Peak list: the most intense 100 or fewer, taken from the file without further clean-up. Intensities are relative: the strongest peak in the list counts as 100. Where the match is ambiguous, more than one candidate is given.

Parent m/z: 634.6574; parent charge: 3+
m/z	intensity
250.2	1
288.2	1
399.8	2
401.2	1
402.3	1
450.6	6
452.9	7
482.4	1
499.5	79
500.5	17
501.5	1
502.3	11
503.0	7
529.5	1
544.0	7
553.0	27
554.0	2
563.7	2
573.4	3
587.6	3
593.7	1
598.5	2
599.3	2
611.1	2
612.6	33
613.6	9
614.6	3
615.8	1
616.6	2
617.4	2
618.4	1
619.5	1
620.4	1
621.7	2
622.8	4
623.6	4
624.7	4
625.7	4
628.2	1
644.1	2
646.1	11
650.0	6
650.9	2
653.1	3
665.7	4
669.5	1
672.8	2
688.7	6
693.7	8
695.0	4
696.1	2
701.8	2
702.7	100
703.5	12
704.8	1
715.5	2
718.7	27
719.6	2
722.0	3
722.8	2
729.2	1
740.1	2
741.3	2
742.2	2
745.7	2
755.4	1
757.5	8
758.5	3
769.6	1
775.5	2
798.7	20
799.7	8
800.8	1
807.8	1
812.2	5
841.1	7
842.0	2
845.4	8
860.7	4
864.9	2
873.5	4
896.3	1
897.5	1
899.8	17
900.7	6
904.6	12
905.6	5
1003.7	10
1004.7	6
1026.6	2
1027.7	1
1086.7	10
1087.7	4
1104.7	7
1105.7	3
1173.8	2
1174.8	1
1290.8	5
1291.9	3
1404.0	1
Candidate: HEDFVEFVTWIPLNR (0.99)
Elemental formula: C90H128N22O24; Bonds covered: 6 of 14; Measured neutral mass: 1900.950 Da; Residues whose order the peaks leave open: H1-E6, P12-R15
Ion assignments:
| m/z | ion |
|---|---|
| 450.6 | y7²⁺ |
| 452.9 | b7²⁺ |
| 499.5 | y4 |
| 500.5 | y4+i |
| 502.3 | b8²⁺ |
| 544.0 | b9-H2O²⁺ |
| 553.0 | b9²⁺ |
| 573.4 | y9²⁺ |
| 612.6 | y5 |
| 613.6 | y5+i |
| 646.1 | b10²⁺ |
| 702.7 | b11²⁺ |
| 757.5 | b6 |
| 758.5 | b6+i |
| 798.7 | y6 |
| 799.7 | y6+i |
| 899.8 | y7 |
| 900.7 | y7+i |
| 904.6 | b7 |
| 905.6 | b7+i |
| 1003.7 | b8 |
| 1004.7 | b8+i |
| 1086.7 | b9-H2O |
| 1087.7 | b9-H2O+i |
| 1104.7 | b9 |
| 1105.7 | b9+i |
| 1290.8 | b10 |
| 1291.9 | b10+i |

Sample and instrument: Species sampled: Selaginella moellendorffii. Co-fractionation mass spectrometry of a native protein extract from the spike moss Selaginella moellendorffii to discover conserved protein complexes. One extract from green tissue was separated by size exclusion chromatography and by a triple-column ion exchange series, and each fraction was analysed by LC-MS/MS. The protease here was trypsin. Acquisition instrument: Orbitrap Fusion Lumos. Expect fragment mass errors of up to 0.5 m/z.